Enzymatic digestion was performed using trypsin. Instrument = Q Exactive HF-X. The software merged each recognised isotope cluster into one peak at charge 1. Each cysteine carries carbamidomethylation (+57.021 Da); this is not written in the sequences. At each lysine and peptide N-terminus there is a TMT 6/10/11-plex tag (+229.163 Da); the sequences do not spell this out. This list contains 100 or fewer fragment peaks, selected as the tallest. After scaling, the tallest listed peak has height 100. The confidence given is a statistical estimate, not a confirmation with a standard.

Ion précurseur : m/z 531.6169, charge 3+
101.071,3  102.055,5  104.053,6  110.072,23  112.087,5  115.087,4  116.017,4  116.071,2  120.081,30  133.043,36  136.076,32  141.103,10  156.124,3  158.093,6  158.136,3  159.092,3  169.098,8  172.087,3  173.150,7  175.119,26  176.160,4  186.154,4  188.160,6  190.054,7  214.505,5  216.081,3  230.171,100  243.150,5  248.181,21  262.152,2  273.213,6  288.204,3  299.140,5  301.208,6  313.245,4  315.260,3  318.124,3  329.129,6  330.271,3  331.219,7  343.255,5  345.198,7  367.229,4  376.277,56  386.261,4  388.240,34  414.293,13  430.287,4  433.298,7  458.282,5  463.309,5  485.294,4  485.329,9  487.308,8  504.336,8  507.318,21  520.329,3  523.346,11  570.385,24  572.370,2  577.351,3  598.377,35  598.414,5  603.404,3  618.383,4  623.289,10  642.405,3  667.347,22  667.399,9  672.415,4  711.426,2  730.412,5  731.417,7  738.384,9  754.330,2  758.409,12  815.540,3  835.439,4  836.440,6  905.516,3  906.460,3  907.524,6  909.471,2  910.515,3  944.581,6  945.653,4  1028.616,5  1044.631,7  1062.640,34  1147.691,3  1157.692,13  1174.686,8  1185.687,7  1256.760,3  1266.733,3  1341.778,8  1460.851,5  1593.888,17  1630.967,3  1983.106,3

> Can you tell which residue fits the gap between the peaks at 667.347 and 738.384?
It works out to 71.037, which fits alanine (A) (residue mass 71.037).

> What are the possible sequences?
TGPLCPACMK
Probability: 0.99
Could also be: none close

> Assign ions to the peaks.
376.277 -> y1; 507.318 -> y2; 667.347 -> y3; 738.384 -> y4; 835.439 -> y5; 331.219 -> b1; 388.240 -> b2; 485.294 -> b3; 598.377 -> b4; 758.409 -> b5; 570.385 -> a4; 730.412 -> a5; 329.129 -> internal-CPA; 104.053 -> imm. M; 133.043 -> imm. C(cam); 230.171 -> intact tag